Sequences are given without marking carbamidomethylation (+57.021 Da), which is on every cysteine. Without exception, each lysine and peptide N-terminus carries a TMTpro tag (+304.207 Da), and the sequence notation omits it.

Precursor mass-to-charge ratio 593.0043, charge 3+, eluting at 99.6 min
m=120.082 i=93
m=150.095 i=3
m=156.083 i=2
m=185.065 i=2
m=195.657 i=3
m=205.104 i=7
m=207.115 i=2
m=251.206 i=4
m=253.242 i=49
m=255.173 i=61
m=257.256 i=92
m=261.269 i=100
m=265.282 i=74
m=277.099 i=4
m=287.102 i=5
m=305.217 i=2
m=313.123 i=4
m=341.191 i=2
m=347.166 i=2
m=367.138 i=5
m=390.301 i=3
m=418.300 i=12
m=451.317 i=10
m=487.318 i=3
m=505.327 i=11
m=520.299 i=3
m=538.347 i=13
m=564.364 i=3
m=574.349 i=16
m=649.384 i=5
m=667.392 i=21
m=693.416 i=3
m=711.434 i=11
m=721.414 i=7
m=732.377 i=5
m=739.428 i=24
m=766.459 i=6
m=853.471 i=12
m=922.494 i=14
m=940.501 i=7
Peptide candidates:
1) ISSFNSAVESK (0.99)
PTMs: only the fixed ones
Molecular formula: C66[13C]14H131N15[15N]4O25
Bond coverage: 9 of 10
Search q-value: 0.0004
Termini: one end was not made by the enzyme
Interpreted peaks:
120.082 → F immonium
390.301 → a1
418.300 → b1
451.317 → y1
487.318 → b2-18
505.327 → b2
538.347 → y2
564.364 → a3
574.349 → b3-18
649.384 → y3-18
667.392 → y3
711.434 → a4
721.414 → b4-18
739.428 → b4
766.459 → y4
853.471 → b5
922.494 → b6-18
940.501 → b6

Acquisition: The sample material stems from Cricetulus griseus. Recorded for this sample: run type: fraction series; strain: CHO-K1 GS; material: cells; extract: tryptic peptides, high pH reversed-phase fraction; fraction: fraction 3. Peptides were produced with trypsin as the protease. Acquisition instrument: timsTOF Pro.